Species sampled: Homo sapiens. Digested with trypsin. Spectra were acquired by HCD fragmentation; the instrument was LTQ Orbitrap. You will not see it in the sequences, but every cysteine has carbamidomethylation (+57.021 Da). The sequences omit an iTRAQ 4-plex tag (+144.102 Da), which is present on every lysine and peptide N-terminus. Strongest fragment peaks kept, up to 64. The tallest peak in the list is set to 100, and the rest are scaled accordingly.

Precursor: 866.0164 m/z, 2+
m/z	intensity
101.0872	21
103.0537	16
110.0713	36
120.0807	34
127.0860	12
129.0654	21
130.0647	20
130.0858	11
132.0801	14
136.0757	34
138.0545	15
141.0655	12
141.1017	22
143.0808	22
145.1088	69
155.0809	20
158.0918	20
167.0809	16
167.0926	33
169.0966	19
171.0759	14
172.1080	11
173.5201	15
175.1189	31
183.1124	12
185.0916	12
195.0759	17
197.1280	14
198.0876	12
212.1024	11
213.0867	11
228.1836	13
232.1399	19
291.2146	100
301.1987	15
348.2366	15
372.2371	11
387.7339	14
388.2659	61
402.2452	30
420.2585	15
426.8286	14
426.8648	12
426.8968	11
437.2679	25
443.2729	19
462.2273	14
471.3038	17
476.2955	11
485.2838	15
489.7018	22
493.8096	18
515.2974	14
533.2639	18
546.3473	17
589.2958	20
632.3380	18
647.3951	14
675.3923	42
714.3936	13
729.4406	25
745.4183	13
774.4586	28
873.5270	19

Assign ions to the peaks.
175.12 = y1+ +R; 232.14 = y2+ +G; 462.23 = y4+ +TE; 533.26 = y5+ +A; 632.34 = y6+ +V; 745.42 = y7+ +L; 729.44 = y12++; 546.35 = b2+ +EK; 675.39 = b3+ +E; 774.46 = b4+ +V; 873.53 = b5+ +V; 493.81 = b6++ +L; 158.09 = y1-NH3+; 647.40 = a3+; 145.11 = whole tag

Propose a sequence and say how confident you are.
- EKEVVLLVATEGR (prob. 99%)

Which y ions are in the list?
y1, y2, y4, y5, y6, y7 and y12.

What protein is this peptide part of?
Aggrecan core protein (ACAN, P16112), residues 81 to 93.

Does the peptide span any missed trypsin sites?
1 left uncut: after K2.